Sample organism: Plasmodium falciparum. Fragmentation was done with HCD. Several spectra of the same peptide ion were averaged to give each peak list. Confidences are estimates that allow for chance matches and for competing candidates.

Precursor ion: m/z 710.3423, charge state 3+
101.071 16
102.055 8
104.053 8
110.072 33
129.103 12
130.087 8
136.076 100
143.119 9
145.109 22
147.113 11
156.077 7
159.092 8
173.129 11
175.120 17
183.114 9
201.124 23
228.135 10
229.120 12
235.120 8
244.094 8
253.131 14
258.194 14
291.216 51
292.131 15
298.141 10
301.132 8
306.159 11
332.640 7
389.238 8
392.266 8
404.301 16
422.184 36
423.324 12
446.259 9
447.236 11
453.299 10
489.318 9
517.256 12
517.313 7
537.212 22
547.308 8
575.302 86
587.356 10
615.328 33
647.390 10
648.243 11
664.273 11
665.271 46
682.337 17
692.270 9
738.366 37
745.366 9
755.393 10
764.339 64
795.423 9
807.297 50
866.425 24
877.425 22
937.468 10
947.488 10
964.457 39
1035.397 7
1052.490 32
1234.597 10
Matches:
#1 (+144.10)-IMGEYQADLSIVQDC(+57.02)SR, 0.99
Formula: C86[13C]3H145N24[15N]O31S2
Share of listed intensity explained: 61%
Backbone bonds with an ion: 15 of 16
Order not shown by the fragments: C15-S16
Fragment ions:
101.071 16 immonium Q
102.055 8 immonium E
104.053 8 immonium M
110.072 33 unassigned
129.103 12 unassigned
130.087 8 unassigned
136.076 100 immonium Y
143.119 9 unassigned
145.109 22 whole tag
147.113 11 unassigned
156.077 7 unassigned
159.092 8 unassigned
173.129 11 int. LS-CO
175.120 17 y1+
183.114 9 int. LS-H2O
201.124 23 int. LS
228.135 10 int. VQ
229.120 12 int. DL
235.120 8 unassigned
244.094 8 int. QD
253.131 14 unassigned
258.194 14 b1+
291.216 51 unassigned
292.131 15 int. YQ
298.141 10 unassigned
301.132 8 unassigned
306.159 11 unassigned
332.640 7 unassigned
389.238 8 b2+
392.266 8 unassigned
404.301 16 unassigned
422.184 36 y3+
423.324 12 unassigned
446.259 9 b3+
447.236 11 unassigned
453.299 10 unassigned
489.318 9 unassigned
517.256 12 unassigned
517.313 7 unassigned
537.212 22 y4+
547.308 8 a4+
575.302 86 b4+
587.356 10 unassigned
615.328 33 unassigned
647.390 10 unassigned
648.243 11 y5-NH3+
664.273 11 unassigned
665.271 46 y5+
682.337 17 unassigned
692.270 9 unassigned
738.366 37 b5+
745.366 9 unassigned
755.393 10 unassigned
764.339 64 y6+
795.423 9 unassigned
807.297 50 unassigned
866.425 24 b6+
877.425 22 y7+
937.468 10 b7+
947.488 10 unassigned
964.457 39 y8+
1035.397 7 unassigned
1052.490 32 b8+
1234.597 10 b10-H2O+